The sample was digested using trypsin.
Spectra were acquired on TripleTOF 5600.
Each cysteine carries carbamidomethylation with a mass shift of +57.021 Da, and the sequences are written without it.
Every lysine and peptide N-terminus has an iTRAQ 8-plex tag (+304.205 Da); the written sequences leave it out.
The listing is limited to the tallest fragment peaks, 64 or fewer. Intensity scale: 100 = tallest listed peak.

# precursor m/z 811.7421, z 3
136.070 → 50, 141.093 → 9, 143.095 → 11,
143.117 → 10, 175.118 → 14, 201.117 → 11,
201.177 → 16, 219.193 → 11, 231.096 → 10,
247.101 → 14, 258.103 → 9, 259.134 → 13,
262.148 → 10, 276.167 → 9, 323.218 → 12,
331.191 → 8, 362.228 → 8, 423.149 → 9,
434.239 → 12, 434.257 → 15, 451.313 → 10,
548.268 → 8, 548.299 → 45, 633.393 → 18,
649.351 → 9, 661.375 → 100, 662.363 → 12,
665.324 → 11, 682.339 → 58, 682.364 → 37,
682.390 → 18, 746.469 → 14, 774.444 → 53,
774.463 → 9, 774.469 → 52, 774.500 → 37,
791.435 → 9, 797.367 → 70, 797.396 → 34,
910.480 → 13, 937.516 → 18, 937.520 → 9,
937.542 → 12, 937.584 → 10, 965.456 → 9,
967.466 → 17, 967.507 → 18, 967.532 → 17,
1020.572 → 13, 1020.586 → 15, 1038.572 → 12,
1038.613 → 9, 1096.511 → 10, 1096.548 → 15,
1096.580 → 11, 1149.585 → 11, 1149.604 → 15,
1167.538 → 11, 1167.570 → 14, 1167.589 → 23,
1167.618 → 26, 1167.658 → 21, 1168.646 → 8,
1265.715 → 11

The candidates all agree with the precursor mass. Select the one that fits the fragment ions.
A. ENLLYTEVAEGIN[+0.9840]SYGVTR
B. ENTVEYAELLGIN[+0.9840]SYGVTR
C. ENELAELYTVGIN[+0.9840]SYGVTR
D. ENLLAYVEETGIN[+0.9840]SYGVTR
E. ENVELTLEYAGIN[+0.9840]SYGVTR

Candidate A, ENLLYTEVAEGIN[+0.9840]SYGVTR.

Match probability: 99%
Assignments: 175.12: y1; 231.10: internal TE; 276.17: y2; 423.15: internal N[+0.9840]SYG; 434.26: b1; 548.30: b2; 633.39: a3; 661.38: b3; 665.32: y6-NH3; 682.36: y6; 746.47: a4; 774.47: b4; 797.37: y7; 910.48: y8; 937.52: b5; 967.47: y9; 1020.57: b6-H2O; 1038.57: b6; 1096.51: y10; 1149.60: b7-H2O; 1167.57: y11; 1167.62: b7